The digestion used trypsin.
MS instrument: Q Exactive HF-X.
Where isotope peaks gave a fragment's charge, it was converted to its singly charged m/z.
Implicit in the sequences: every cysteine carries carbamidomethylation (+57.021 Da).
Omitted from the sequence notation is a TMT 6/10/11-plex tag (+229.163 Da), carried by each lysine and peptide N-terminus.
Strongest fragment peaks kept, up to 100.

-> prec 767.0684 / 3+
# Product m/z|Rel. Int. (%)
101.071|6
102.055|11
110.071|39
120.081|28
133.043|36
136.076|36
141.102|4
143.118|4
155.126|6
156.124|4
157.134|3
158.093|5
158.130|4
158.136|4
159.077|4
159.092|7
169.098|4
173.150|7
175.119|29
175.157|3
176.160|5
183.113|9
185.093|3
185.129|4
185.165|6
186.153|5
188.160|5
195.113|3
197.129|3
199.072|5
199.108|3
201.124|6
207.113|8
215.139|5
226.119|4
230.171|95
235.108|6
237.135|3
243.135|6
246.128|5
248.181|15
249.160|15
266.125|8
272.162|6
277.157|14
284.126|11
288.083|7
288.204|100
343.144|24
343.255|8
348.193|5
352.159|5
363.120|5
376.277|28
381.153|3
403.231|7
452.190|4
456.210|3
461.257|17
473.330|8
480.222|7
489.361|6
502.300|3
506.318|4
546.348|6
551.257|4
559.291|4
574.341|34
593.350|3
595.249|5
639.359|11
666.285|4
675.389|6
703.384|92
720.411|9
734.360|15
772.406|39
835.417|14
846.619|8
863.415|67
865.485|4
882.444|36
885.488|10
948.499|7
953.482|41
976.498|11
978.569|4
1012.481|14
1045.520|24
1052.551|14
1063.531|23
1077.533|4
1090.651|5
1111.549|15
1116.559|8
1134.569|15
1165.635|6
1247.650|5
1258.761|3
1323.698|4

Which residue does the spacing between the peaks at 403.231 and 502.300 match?
The gap comes to 99.069. The residue that fits is valine (V), residue mass 99.068.

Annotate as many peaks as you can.
ion	m/z
y1	175.119
y2	288.204
y3	403.231
y4	502.300
y5	639.359
y8	882.444
y9	953.482
y10	1052.551
y11	1165.635
y13	1323.698
b3	461.257
b4	574.341
b5	703.384
b6	863.415
b7	976.498
b8	1063.531
b9	1134.569
b10	1247.650
y1-17	158.093
b8-18	1045.520
b9-18	1116.559
a4	546.348
a5	675.389
a6	835.417
a7	948.499
AL-28 internal	157.134
SA internal	159.077
SL-18 internal	183.113
AL internal	185.129
SL internal	201.124
LE-28 internal	215.139
HV internal	237.135
LE internal	243.135
GAH internal	266.125
ISA internal	272.162
HVD internal	352.159
N[Deamidated]GAH internal	381.153
immonium E	102.055
immonium H	110.071
immonium C(cam)	133.043
cleaved tag	230.171

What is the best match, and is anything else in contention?
SGSLECISALVAN[Deamidated]GAHVDLR
ID confidence: 0.95